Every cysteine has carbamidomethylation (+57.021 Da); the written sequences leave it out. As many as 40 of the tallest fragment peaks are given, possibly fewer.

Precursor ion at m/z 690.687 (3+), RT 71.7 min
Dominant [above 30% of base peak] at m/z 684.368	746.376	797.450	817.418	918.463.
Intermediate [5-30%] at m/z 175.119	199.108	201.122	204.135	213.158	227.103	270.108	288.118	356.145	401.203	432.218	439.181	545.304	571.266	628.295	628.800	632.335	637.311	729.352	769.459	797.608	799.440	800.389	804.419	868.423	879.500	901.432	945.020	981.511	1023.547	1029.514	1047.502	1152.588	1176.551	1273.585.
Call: LLDRGEIPEETANSLQER - near certain, 99%
Explained intensity: 82%
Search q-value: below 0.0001
Protein match: Na+/H+ antiporter (BATR1942_14660, A0ABM5M1C2)
Position in protein: 501-518
Protein's organism: Bacillus atrophaeus
Measured neutral mass: 2069.039 Da
Order taken from the database: L1-E6, Q16-E17
Assignments: 797.450 (b7) | 684.368 (b6) | 746.376 (y6) | 918.463 (y8) | 817.418 (y7) | 175.119 (y1) | 632.335 (y5) | 227.103 (internal PE) | 1023.547 (b9) | 1047.502 (y9) | 356.145 (internal PEE) | 545.304 (y4) | 769.459 (a7) | 432.218 (y3) | 199.108 (internal PE-CO) | 628.800 (y11-H2O^2+ 13C) | 637.311 (y11^2+) | 1152.588 (b10) | 1176.551 (y10) | 729.352 (y6-NH3) | 628.295 (y11-H2O^2+) | 800.389 (y7-NH3) | 901.432 (y8-NH3) | 201.122 (internal SL) | 1273.585 (y11)

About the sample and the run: Sample from Bacillus atrophaeus ATCC 9372. Experimental condition: strain: ATCC 9372; material: spores; extract: SDS-PAGE single band, trypsin digest. Protein digestion was performed with trypsin. Source instrument: Q Exactive HF.